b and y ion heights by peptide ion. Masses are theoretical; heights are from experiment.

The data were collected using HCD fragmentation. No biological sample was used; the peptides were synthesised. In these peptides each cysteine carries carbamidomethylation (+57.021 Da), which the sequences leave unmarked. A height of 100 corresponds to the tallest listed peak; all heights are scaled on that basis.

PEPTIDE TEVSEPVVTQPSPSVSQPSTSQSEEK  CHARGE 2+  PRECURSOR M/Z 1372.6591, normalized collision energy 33
231.098 = 31 b2
330.166 = 13 b3
417.198 = 6 b4
492.230 = 15 y4
546.241 = 8 b5
707.321 = 9 y6
742.362 = 7 b7
808.368 = 9 y7
841.430 = 6 b8
895.400 = 5 y8
992.453 = 100 y9
1120.512 = 6 y10
1207.544 = 22 y11
1490.697 = 31 y14
1577.729 = 7 y15
1674.782 = 39 y16

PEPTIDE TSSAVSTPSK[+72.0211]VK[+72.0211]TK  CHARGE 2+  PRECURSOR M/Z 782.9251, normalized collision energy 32
147.113 = 9 y1
189.087 = 23 b2
248.160 = 2 y2
276.119 = 9 b3
347.156 = 42 b4
446.225 = 14 b5
448.277 = 20 y3
466.277 = 2 y7(2+)
547.345 = 14 y4
634.304 = 1 b7
659.348 = 3 b12(2+)
747.461 = 4 y5
834.493 = 3 y6
931.546 = 99 y7
1032.594 = 23 y8
1117.573 = 2 b11
1119.626 = 100 y9
1218.694 = 26 y10
1289.731 = 2 y11
1376.763 = 7 y12

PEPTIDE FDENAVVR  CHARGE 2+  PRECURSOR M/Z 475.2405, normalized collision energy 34
175.119 = 57 y1
222.650 = 1 y4(2+)
263.103 = 37 b2
274.187 = 24 y2
373.256 = 24 y3
392.145 = 3 b3
444.293 = 34 y4
558.336 = 56 y5
577.225 = 2 b5
687.378 = 94 y6
802.405 = 100 y7

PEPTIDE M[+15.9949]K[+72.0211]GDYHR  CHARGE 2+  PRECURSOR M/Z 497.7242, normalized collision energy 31
175.119 = 39 y1
295.638 = 1 y4(2+)
312.178 = 16 y2
324.148 = 4 y5(2+)
348.159 = 13 b2
405.180 = 3 b3
410.668 = 1 b6(2+)
424.206 = 13 y6(2+)
475.241 = 32 y3
520.207 = 3 b4
590.268 = 14 y4
647.290 = 100 y5
683.271 = 1 b5
820.329 = 1 b6
847.406 = 16 y6

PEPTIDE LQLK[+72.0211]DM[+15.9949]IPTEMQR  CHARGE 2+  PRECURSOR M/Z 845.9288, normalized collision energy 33
175.119 = 43 y1
242.150 = 79 b2
303.178 = 6 y2
355.234 = 15 b3
434.218 = 7 y3
511.244 = 6 y8(2+)
563.261 = 8 y4
664.308 = 7 y5
761.361 = 100 y6
874.445 = 16 y7
1021.481 = 18 y8
1136.507 = 14 y9
1449.708 = 8 y11

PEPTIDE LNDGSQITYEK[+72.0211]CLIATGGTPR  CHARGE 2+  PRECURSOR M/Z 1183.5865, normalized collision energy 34
175.119 = 21 y1
228.134 = 13 b2
272.172 = 27 y2
343.161 = 11 b3
373.219 = 7 y3
400.183 = 4 b4
430.241 = 6 y4
487.215 = 5 b5
487.262 = 39 y5
588.310 = 45 y6
615.273 = 13 b6
659.347 = 100 y7
687.856 = 100 y12(2+)
728.357 = 7 b7
772.431 = 44 y8
885.515 = 23 y9

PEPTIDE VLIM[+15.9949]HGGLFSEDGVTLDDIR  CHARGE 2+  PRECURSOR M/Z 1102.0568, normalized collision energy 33
175.119 = 28 y1
213.160 = 27 b2
288.203 = 100 y2
326.244 = 15 b3
403.230 = 20 y3
473.279 = 5 b4
518.257 = 3 y4
610.338 = 4 b5
724.381 = 3 b7
732.389 = 10 y6
865.921 = 9 y16(2+)
888.479 = 40 y8
1003.505 = 7 y9
1071.566 = 7 b10
1132.548 = 7 y10
1219.580 = 19 y11
1366.649 = 16 y12
1479.733 = 7 y13
1536.754 = 7 y14
1593.776 = 25 y15
1730.834 = 4 y16

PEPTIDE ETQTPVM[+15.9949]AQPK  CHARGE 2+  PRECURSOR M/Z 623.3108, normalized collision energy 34
147.113 = 5 y1
231.098 = 5 b2
244.166 = 36 y2
345.186 = 1 y6(2+)
359.156 = 5 b3
372.224 = 4 y3
393.713 = 30 y7(2+)
443.261 = 9 y4
444.236 = 4 y8(2+)
460.204 = 5 b4
590.297 = 19 y5
689.365 = 8 y6
786.418 = 100 y7
887.466 = 27 y8
1015.524 = 5 y9

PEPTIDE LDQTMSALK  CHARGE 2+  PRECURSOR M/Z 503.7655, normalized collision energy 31
147.113 = 75 y1
229.118 = 100 b2
260.197 = 29 y2
331.234 = 17 y3
357.177 = 32 b3
389.710 = 5 y7(2+)
418.266 = 46 y4
549.307 = 49 y5
589.265 = 3 b5
650.354 = 80 y6
676.297 = 1 b6
747.334 = 6 b7
778.413 = 56 y7
860.418 = 4 b8
893.440 = 95 y8

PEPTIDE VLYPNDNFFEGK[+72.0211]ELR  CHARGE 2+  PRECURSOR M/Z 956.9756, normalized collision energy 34
175.119 = 26 y1
213.160 = 54 b2
288.203 = 23 y2
417.246 = 12 y3
617.362 = 4 y4
674.383 = 64 y5
769.368 = 34 y12(2+)
803.426 = 44 y6
850.899 = 11 y13(2+)
950.494 = 83 y7
1097.563 = 43 y8
1211.605 = 44 y9
1326.632 = 40 y10
1440.675 = 39 y11
1537.728 = 100 y12
1700.792 = 7 y13

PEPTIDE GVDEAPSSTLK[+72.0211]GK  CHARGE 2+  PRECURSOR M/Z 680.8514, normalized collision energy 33
147.113 = 52 y1
157.097 = 23 b2
204.134 = 12 y2
272.124 = 17 b3
401.167 = 7 b4
404.250 = 23 y3
445.253 = 9 y8(2+)
517.334 = 9 y4
602.806 = 11 y11(2+)
618.382 = 6 y5
792.446 = 10 y7
889.499 = 100 y8
960.536 = 16 y9
1204.606 = 8 y11

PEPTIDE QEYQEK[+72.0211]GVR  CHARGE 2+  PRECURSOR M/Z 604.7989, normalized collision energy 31
175.119 = 77 y1
258.108 = 51 b2
266.166 = 1 y4(2+)
274.187 = 12 y2
331.209 = 100 y3
394.717 = 3 y6(2+)
421.172 = 22 b3
476.248 = 16 y7(2+)
531.325 = 66 y4
549.230 = 1 b4
660.367 = 84 y5
678.273 = 2 b5
788.426 = 63 y6
878.389 = 1 b6
951.489 = 98 y7
1034.479 = 1 b8
1080.532 = 15 y8

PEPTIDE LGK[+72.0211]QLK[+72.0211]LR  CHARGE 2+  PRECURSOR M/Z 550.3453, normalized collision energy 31
171.113 = 9 b2
175.119 = 80 y1
288.203 = 49 y2
371.229 = 59 b3
465.293 = 28 y6(2+)
488.319 = 44 y3
499.287 = 17 b4
601.403 = 73 y4
612.372 = 5 b5
729.462 = 100 y5
812.488 = 1 b6
929.578 = 14 y6
986.599 = 31 y7